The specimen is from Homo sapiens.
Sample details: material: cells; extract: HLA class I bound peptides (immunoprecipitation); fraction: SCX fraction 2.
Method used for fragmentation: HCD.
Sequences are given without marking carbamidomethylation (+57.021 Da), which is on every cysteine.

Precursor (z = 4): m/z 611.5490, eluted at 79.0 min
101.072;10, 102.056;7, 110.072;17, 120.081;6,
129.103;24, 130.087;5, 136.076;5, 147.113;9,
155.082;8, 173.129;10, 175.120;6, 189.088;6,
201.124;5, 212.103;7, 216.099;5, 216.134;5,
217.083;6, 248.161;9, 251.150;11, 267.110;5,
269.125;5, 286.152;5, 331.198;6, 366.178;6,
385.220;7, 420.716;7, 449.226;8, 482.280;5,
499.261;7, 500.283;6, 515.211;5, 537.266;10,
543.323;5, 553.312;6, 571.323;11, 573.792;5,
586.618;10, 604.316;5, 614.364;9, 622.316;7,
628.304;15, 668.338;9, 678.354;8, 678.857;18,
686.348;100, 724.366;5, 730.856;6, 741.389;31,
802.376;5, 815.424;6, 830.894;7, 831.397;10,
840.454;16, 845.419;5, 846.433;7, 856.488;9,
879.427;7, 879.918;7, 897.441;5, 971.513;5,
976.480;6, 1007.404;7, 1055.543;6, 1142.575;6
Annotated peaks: 686.348 b6, 741.389 y6, 129.103 y1-H2O, 110.072 H immonium, 840.454 y7, 628.304 y5, 571.323 b5, 586.618 y17³⁺, 831.397 y16²⁺ 13C, 101.072 Q immonium, 147.113 y1, 248.161 y2, 668.338 b6-H2O, 155.082 internal PG, 449.226 b9²⁺, 385.220 y3, 622.316 y11²⁺, 499.261 y4, 420.716 b8²⁺, 879.427 y17²⁺, 212.103 internal PGG, 102.056 a1, 830.894 y16²⁺, 189.088 internal TS, 1055.543 y9, 553.312 b5-H2O, 500.283 b4, 1142.575 y10, 217.083 internal SE, 897.441 b9, 482.280 b4-H2O, 130.087 y1-NH3, 269.125 b2-NH3, 515.211 internal PGGSSE, 802.376 b16²⁺, 286.152 b2, 216.099 internal SQ, 724.366 y6-NH3, 543.323 a5
Match: ERLTADPGGSSETSSQVLENHTK, probability 99%
Modified residues: none | Calculated mass: 2442.1623 Da | Protein match: DNA repair protein complementing XP-C cells (XPC, Q01831) | Location: 337-359 | Order not shown by the fragments: E1-R2, L3-T4, S10-E12, S15-Q16